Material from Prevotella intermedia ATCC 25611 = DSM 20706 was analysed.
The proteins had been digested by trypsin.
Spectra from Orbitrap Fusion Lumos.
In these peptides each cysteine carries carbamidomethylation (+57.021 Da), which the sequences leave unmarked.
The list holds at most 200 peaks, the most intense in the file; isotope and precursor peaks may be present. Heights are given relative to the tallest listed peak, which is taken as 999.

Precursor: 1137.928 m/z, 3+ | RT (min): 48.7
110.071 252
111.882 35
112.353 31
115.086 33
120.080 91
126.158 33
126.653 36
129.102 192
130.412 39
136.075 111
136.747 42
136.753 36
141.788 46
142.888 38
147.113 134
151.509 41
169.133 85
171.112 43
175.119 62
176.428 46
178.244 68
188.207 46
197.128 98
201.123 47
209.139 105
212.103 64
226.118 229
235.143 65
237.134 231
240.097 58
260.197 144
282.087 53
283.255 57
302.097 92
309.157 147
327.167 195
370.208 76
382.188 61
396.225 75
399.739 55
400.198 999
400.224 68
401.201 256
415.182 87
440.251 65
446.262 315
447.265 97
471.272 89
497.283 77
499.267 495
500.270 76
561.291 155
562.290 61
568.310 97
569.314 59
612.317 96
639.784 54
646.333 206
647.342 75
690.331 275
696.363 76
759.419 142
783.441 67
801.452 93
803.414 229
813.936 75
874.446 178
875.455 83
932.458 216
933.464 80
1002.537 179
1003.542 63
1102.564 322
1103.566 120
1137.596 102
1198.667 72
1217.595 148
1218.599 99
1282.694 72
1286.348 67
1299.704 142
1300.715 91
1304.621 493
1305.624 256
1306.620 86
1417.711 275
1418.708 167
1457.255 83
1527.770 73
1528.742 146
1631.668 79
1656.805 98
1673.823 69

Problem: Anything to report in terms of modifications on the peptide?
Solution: Nope.

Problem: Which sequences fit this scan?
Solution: {"VYHVFLDKPVTPQTLQQISDGIELEDGEIK": "99%"}

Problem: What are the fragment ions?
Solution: 110.071 is immonium H; 120.080 is immonium F; 129.102 is y1-H2O; 136.075 is immonium Y; 147.113 is y1; 169.133 is int. PV-CO; 171.112 is int. GI; 197.128 is int. PV; 201.123 is int. VT; 209.139 is int. HV-CO; 226.118 is int. PQ; 235.143 is a2; 237.134 is int. HV; 260.197 is y2; 302.097 is int. EDG; 309.157 is int. TPQ-H2O; 327.167 is int. TPQ; 370.208 is int. LQQ; 382.188 is b3-H2O; 400.198 is b3; 401.201 is b3 13C; 415.182 is int. DGIE; 440.251 is int. DKPV; 446.262 is y4; 447.265 is y4 13C; 471.272 is a4; 499.267 is b4; 500.270 is b4 13C; 561.291 is y5; 562.290 is y5 13C; 568.310 is int. PQTLQ; 569.314 is int. PQTLQ 13C; 646.333 is b5; 647.342 is b5 13C; 690.331 is y6; 696.363 is int. PQTLQQ; 759.419 is b6; 803.414 is y7; 874.446 is b7; 875.455 is b7 13C; 932.458 is y8; 933.464 is y8 13C; 1002.537 is b8; 1003.542 is b8 13C; 1102.564 is y10; 1103.566 is y10 13C; 1198.667 is b10; 1217.595 is y11; 1218.599 is y11 13C; 1282.694 is b11-NH3; 1299.704 is b11; 1300.715 is b11 13C; 1304.621 is y12; 1305.624 is y12 13C; 1306.620 is y12 13C2; 1417.711 is y13; 1418.708 is y13 13C; 1457.255 is y26++; 1528.742 is y14-NH3; 1656.805 is y15-NH3; 1673.823 is y15

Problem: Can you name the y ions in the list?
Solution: y1, y2, y4, y5, y6, y7, y8, y10, y11, y12, y13, y15 and y26.